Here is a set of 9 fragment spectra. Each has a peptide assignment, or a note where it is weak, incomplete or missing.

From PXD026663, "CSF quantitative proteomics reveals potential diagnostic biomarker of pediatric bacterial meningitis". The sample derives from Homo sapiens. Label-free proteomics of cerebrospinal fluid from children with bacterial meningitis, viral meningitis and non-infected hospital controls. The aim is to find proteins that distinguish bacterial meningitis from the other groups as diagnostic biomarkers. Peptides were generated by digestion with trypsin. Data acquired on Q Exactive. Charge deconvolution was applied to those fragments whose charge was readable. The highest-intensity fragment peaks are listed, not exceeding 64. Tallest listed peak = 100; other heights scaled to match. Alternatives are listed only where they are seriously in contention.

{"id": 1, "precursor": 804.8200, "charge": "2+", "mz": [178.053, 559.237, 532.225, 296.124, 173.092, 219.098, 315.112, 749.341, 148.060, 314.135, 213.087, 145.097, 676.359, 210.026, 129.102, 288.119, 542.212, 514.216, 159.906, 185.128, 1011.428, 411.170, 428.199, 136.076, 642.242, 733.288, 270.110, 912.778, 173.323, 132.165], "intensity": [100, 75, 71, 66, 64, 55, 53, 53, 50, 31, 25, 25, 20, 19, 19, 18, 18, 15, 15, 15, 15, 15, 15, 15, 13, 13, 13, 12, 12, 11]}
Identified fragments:
145.097	a2
148.060	y1
173.092	b2
219.098	y2
270.110	b3-H2O
288.119	b3
296.124	internal TPD-H2O
314.135	internal TPD
514.216	y5-H2O
532.225	y5
733.288	b7
Potential peptides:
1. TADDGC[Carbamidomethyl]LENTPDTAE [90%]
Explained intensity: 45%
Cleavage: one end was not made by the enzyme

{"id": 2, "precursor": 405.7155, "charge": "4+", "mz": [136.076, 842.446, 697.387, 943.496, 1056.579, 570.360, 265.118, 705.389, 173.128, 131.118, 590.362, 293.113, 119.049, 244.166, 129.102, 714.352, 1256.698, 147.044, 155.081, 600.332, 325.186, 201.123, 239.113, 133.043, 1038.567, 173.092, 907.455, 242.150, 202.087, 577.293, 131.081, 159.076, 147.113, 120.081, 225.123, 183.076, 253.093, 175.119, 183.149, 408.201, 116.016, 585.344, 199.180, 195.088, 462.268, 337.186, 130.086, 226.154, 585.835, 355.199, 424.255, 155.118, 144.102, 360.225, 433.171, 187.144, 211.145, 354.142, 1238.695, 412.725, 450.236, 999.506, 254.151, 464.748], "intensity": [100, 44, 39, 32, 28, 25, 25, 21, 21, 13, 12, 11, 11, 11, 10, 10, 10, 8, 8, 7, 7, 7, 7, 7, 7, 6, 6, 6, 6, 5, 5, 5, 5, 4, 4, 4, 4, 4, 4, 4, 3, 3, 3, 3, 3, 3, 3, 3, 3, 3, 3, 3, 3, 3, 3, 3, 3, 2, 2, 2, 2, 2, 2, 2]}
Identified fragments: no assignments
Potential peptides: none found

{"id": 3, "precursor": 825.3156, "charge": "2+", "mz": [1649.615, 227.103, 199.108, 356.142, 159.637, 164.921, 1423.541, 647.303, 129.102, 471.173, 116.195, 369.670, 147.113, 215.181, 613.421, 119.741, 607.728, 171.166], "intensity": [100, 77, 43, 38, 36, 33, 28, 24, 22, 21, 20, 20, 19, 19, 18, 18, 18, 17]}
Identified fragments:
129.102	y1-H2O
147.113	y1
199.108	a2
227.103	b2
356.142	b3
471.173	b4
647.303	y5
1423.541	y11
1649.615	parent
Potential peptides:
1. PEEDEC[Carbamidomethyl]QDEENQK [90%]
Explained intensity: 65%
Cleavage: one end was not made by the enzyme

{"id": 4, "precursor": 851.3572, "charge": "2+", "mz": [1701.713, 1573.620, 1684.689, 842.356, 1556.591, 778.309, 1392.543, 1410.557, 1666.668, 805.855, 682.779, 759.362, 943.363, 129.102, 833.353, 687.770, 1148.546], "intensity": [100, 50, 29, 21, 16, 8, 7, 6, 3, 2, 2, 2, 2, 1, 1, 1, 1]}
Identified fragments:
129.102	y1-H2O
687.770	b11-H2O²⁺
778.309	b12²⁺
842.356	parent-H2O²⁺
1392.543	b11
1556.591	y12-NH3
1573.620	y12
1701.713	parent
Potential peptides:
1. KESMFSWDETEYK, carrying a sodium ion in place of a proton (+21.982 Da) at an undetermined site [40%]

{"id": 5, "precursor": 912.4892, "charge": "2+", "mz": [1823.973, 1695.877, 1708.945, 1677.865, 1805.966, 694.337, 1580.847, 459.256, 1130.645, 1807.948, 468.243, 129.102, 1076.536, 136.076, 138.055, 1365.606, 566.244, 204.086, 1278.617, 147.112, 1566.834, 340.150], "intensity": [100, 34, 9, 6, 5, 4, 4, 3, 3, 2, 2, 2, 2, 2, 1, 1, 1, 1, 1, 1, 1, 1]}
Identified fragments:
129.102	y1-H2O
147.112	y1
694.337	b6
1130.645	y10
1677.865	b15
1823.973	parent
Potential peptides:
1. ISVDKETQEGIITIQK, carrying a sodium ion in place of a proton (+21.982 Da) at an undetermined site [40%]

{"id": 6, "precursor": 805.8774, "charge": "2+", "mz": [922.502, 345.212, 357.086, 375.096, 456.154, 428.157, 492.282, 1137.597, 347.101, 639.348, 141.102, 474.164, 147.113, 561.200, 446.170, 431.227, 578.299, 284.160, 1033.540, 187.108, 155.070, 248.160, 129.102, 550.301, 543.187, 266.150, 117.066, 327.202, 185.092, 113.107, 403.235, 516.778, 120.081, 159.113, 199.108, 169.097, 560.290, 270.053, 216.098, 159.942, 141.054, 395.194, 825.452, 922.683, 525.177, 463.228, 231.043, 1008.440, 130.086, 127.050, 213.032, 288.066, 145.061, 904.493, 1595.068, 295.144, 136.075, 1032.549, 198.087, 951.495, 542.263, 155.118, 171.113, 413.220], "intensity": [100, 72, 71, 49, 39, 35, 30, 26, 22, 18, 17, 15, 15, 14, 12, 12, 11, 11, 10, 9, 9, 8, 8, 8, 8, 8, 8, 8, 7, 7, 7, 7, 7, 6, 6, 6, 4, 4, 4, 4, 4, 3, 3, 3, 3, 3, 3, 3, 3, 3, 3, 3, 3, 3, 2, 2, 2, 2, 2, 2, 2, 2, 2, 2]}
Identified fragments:
117.066	internal SG-CO
120.081	F immonium
127.050	internal SG-H2O
129.102	y1-H2O
130.086	y1-NH3
145.061	internal SG
147.113	y1
159.113	internal SV-CO
169.097	internal SV-H2O
171.113	internal PT-CO
185.092	internal PS
187.108	internal SV
198.087	internal SQ-H2O
199.108	internal PT
213.032	b2-H2O
216.098	internal SQ
231.043	b2
248.160	y2
266.150	internal PSV-H2O
270.053	b3-H2O
284.160	internal PSV
288.066	b3
295.144	internal FF
327.202	y3-H2O
345.212	y3
347.101	a4
357.086	b4-H2O
375.096	b4
431.227	internal PSVF
446.170	a5
456.154	b5-H2O
474.164	b5
492.282	y4
516.778	y9-H2O²⁺
543.187	b6-H2O
560.290	y10-H2O²⁺
561.200	b6
578.299	internal PSVFF
639.348	y5
825.452	y7
904.493	y8-H2O
922.502	y8
1032.549	y9-H2O
1033.540	y9-NH3
1137.597	y10
Potential peptides:
1. C[Pyro-carbamidomethyl]SGSVSQPSVFFPTK [75%]

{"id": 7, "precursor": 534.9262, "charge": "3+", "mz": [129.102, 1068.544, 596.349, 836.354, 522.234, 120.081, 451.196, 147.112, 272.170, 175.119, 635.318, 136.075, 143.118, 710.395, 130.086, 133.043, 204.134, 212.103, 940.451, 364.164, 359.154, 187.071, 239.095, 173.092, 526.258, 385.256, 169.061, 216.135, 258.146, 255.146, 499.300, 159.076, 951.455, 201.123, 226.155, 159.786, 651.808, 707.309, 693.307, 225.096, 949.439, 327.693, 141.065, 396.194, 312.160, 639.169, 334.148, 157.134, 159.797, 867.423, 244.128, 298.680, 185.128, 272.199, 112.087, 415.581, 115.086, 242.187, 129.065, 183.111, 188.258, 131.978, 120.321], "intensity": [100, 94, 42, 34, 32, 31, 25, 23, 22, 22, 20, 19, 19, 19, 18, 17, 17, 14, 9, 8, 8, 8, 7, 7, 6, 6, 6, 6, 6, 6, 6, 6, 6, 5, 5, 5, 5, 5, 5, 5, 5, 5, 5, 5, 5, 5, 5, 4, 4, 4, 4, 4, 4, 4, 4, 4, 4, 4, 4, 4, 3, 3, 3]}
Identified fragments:
129.102	y1-H2O
130.086	y1-NH3
133.043	C(cam) immonium
147.112	y1
159.076	a2
169.061	b2-H2O
187.071	b2
204.134	y2
258.146	internal GLS
364.164	y3
451.196	y4
522.234	y5
635.318	y6
651.808	y12²⁺
707.309	b7-H2O
836.354	b8-H2O
949.439	b9-H2O
Potential peptides:
1. EGLSSHNELLASC[Carbamidomethyl]GK picked at isotope +1 [99%]
Explained intensity: 42%

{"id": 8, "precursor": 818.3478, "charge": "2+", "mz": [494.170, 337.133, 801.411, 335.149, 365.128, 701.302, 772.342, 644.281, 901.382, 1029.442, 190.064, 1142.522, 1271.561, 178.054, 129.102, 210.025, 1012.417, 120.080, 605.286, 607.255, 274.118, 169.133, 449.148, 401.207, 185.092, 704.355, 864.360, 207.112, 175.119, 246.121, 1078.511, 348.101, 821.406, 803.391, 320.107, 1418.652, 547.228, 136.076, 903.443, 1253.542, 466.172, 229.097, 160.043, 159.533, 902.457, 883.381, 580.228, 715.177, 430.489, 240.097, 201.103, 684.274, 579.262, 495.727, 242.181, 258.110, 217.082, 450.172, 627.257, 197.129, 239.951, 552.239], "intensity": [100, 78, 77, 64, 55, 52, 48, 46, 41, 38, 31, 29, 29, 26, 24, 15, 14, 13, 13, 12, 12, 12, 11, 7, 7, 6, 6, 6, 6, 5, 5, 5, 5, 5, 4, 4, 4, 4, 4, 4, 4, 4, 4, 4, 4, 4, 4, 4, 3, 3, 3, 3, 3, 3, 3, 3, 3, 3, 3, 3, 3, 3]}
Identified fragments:
120.080	F immonium
175.119	y1
190.064	a1
240.097	internal QE-H2O
258.110	internal QE
335.149	y2
337.133	a2
365.128	b2
450.172	y3
466.172	a3
494.170	b3
547.228	y4
579.262	a4
607.255	b4
627.257	y5-NH3
644.281	y5
684.274	y6-NH3
701.302	y6
772.342	y7
864.360	b6
883.381	y8-H2O
901.382	y8
1012.417	y9-NH3
1029.442	y9
1142.522	y10
1271.561	y11
Potential peptides:
1. [Carbamidomethyl]-C[Carbamidomethyl]FELQEAGPPDC[Carbamidomethyl]R [75%]

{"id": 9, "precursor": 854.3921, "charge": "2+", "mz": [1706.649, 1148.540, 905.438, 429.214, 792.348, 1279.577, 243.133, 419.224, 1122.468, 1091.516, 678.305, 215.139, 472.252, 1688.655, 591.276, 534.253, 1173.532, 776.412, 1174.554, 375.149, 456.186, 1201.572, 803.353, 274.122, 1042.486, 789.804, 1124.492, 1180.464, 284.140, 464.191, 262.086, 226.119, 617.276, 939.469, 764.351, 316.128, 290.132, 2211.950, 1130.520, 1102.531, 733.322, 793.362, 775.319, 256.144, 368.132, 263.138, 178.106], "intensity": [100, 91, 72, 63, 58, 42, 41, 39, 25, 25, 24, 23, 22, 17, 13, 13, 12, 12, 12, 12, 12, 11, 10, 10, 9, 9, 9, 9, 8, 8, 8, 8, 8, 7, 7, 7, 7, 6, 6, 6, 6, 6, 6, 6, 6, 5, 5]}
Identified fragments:
215.139	a2
243.133	b2
316.128	internal EW
375.149	internal WMG
419.224	y4
429.214	b3
534.253	y5
591.276	y6
617.276	b5
733.322	y13²⁺
1091.516	y10
1130.520	y11-H2O
1148.540	y11
1174.554	b10
1279.577	y12
Potential peptides:
1. LEWMGW[Oxidation]INAGN[Deamidated]GNTK [60%]